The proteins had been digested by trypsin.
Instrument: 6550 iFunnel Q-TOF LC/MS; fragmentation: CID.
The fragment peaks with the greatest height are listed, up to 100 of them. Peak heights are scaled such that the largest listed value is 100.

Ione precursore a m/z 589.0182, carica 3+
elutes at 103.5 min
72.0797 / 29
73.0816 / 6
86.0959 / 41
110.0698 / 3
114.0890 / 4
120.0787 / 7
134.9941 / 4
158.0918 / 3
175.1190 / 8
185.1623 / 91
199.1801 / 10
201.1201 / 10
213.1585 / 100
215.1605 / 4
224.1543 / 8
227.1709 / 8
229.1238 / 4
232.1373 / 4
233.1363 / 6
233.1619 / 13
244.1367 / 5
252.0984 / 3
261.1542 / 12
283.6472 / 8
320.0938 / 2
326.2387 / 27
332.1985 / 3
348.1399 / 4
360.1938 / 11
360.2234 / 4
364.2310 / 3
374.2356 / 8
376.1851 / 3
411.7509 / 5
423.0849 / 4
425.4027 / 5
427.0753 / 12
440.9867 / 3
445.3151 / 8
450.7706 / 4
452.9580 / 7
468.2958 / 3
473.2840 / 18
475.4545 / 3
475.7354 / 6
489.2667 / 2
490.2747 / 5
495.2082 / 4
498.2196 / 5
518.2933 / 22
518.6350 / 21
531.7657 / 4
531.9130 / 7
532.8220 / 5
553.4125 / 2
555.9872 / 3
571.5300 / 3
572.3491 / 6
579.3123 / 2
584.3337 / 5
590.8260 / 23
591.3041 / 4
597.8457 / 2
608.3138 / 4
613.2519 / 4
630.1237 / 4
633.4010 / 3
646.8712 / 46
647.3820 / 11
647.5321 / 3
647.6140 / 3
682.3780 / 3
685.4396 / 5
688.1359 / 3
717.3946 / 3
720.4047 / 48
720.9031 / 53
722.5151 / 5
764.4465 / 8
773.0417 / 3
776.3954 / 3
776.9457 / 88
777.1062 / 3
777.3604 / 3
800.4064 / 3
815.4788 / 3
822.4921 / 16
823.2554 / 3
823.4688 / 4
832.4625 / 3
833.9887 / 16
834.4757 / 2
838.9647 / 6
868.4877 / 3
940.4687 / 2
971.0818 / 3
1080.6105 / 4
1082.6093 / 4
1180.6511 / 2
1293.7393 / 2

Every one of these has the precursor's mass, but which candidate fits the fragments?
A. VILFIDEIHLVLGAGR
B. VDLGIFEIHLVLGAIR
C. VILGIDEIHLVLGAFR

The answer is A. Series b and y, matched ions: 16 for A, 1 for B and 5 for C.

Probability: 0.99
Peak labels:
213.16,b2
185.16,a2
776.95,y14²⁺
720.90,y13²⁺+i
720.40,y13²⁺
646.87,y12²⁺
86.10,Imm-L/I
72.08,Imm-V
326.24,b3
473.28,y5
822.49,y8
360.19,y4
175.12,y1
120.08,Imm-F
73.08,Imm-V+i
572.35,y6
411.75,y8²⁺
685.44,y7
532.82,y10²⁺
1080.61,b9
232.14,y2
110.07,Imm-H
158.09,y1-NH3
468.30,y9²⁺
376.19,FID internal